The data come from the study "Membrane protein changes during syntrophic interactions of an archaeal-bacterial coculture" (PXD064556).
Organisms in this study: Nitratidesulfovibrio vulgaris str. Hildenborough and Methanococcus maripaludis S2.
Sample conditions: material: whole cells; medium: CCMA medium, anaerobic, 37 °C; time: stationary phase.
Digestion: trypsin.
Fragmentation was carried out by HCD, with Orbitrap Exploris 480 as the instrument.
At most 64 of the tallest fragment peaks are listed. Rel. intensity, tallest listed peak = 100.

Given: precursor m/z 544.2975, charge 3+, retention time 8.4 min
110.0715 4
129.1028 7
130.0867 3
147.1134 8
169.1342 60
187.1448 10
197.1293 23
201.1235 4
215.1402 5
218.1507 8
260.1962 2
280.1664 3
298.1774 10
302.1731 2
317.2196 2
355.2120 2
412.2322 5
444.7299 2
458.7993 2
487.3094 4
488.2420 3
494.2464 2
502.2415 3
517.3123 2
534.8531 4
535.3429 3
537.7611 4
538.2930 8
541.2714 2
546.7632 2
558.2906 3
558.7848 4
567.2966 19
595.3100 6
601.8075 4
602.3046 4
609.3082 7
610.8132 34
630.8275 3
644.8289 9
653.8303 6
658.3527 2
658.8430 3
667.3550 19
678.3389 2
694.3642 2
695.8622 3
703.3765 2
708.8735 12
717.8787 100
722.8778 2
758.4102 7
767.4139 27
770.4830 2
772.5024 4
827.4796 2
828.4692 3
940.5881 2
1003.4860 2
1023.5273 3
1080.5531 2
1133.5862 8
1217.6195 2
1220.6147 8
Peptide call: PVTISPTTRHEGHAK (prob. 99%)
PTMs: none | Taxon: Methanococcus maripaludis | Order not fixed by the main ion series: P6-R9
Annotation:
110.07 → Imm-H
129.10 → y1-18
130.09 → y1-17
147.11 → y1
169.13 → a2
187.14 → internal TI-28
197.13 → b2
201.12 → y2-17
215.14 → internal TI
218.15 → y2
280.17 → b3-18
298.18 → b3
302.17 → internal TIS
355.21 → y3
412.23 → y4
538.29 → precursor-18^3
541.27 → y5
558.29 → y10-18^2
558.78 → y10-17^2
567.30 → y10^2
602.30 → y11-17^2
610.81 → y11^2
658.35 → y12-18^2
658.84 → y12-17^2
667.36 → y12^2
678.34 → y6
708.87 → y13-18^2
717.88 → y13^2
758.41 → y14-18^2
767.41 → y14^2
1133.59 → y10
1220.61 → y11